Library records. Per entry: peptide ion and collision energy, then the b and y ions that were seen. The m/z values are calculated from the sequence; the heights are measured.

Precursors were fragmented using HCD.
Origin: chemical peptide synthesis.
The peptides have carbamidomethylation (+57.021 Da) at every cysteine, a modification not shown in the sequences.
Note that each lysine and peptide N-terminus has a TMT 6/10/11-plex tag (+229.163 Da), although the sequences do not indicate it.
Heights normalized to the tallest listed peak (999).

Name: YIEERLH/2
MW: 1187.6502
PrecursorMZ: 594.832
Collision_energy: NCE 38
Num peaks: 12
156.077 969 y1
269.161 280 y2
393.234 529 b1
425.262 140 y3
460.756 959 b5^2+
506.318 370 b2
517.298 80 b6^2+
554.305 559 y4
635.360 999 b3
683.347 90 y5
764.403 480 b4
796.431 280 y6

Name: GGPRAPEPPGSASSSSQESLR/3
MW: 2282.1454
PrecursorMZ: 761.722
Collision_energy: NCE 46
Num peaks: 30
175.119 999 y1
287.192 179 b1
288.203 168 y2
299.187 904 b4^2+
334.706 116 b5^2+
344.213 778 b2
375.235 463 y3
383.232 126 b6^2+
447.753 662 b7^2+
496.280 410 b8^2+
504.278 147 y4
544.806 63 b9^2+
573.317 200 b10^2+
597.367 126 b4
616.833 368 b11^2+
632.336 95 y5
652.351 442 b12^2+
695.334 95 y14^2+
695.867 200 b13^2+
719.368 210 y6
739.383 200 b14^2+
806.400 200 y7
893.432 137 y8
894.500 294 b7
980.464 168 y9
1051.501 210 y10
1138.533 116 y11
1195.555 242 y12
1292.608 379 y13
1389.661 273 y14

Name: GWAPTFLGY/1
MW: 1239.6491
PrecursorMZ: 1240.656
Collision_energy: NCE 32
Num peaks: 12
287.192 120 b1
352.187 10 y3
473.271 569 b2
499.255 20 y4
544.308 999 b3
641.361 50 b4
697.356 120 y6
742.409 230 b5
768.393 30 y7
889.477 390 b6
1002.561 240 b7
1059.583 90 b8

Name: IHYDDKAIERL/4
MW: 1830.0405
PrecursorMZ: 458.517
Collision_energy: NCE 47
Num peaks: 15
132.102 20 y1
240.660 70 b2^2+
288.203 100 y2
343.254 999 b1
379.705 70 b4^2+
410.901 20 b6^3+
417.246 110 y3
437.219 50 b5^2+
479.816 40 y6^2+
480.313 320 b2
530.330 40 y4
537.329 20 y7^2+
594.843 10 y8^2+
601.367 50 y5
772.430 10 b9^2+

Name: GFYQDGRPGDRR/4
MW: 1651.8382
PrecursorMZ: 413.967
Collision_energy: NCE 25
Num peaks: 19
166.114 360 y2^2+
175.119 160 y1
271.819 999 y7^3+
287.192 70 b1
300.664 60 y5^2+
310.162 40 y8^3+
331.220 50 y2
352.848 40 y9^3+
407.226 110 y7^2+
434.260 559 b2
456.225 180 y11^3+
464.739 270 y8^2+
493.583 40 b11^3+
528.768 140 y9^2+
597.323 200 b3
610.300 20 y10^2+
661.820 210 b10^2+
725.382 20 b4
840.409 310 b5

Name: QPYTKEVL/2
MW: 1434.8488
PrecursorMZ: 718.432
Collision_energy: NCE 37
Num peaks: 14
231.170 40 y2
358.229 999 b1
359.239 90 y4^2+
360.213 20 y3
455.282 30 b2
538.829 70 b5^2+
539.821 20 y7^2+
603.350 350 b6^2+
618.345 60 b3
652.884 160 b7^2+
717.471 80 y4
818.518 110 y5
981.582 50 y6
1078.635 659 y7

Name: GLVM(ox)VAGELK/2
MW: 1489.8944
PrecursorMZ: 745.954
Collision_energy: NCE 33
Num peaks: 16
287.192 140 b1
376.276 310 y1
400.276 360 b2
489.360 260 y2
499.344 420 b3
618.402 70 y3
646.380 160 b4
675.424 270 y4
745.448 999 b5
746.461 939 y5
816.485 80 b6
845.529 210 y6
992.565 70 y7
1002.549 100 b8
1091.633 30 y8
1115.633 30 b9

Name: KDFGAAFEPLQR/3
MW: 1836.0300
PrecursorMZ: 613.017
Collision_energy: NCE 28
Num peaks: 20
175.119 190 y1
294.218 50 b1^2+
303.178 10 y2
351.731 909 b2^2+
425.265 120 b3^2+
453.776 100 b4^2+
489.295 150 b5^2+
513.314 430 y4
524.813 290 b6^2+
598.347 280 b7^2+
642.357 80 y5
662.869 999 b8^2+
711.395 40 b9^2+
767.937 120 b10^2+
789.425 70 y6
831.966 80 b11^2+
860.462 60 y7
988.521 60 y9
1135.589 170 y10
1250.616 20 y11

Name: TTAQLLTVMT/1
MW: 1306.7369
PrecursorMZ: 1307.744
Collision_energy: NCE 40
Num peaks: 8
251.106 10 y2
331.218 260 b1
432.266 340 b2
503.303 519 b3
631.361 999 b4
744.445 330 b5
857.529 90 b6
958.577 30 b7

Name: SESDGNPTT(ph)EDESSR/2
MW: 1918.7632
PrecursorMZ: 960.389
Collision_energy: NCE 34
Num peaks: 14
175.119 110 y1
262.151 80 y2
317.202 160 b1
349.183 230 y3
446.245 240 b2
478.226 709 y4
533.277 110 b3
593.253 210 y5
648.304 999 b4
705.325 110 b5
722.295 330 y6
819.368 789 b6
916.421 90 b7
1272.474 100 y11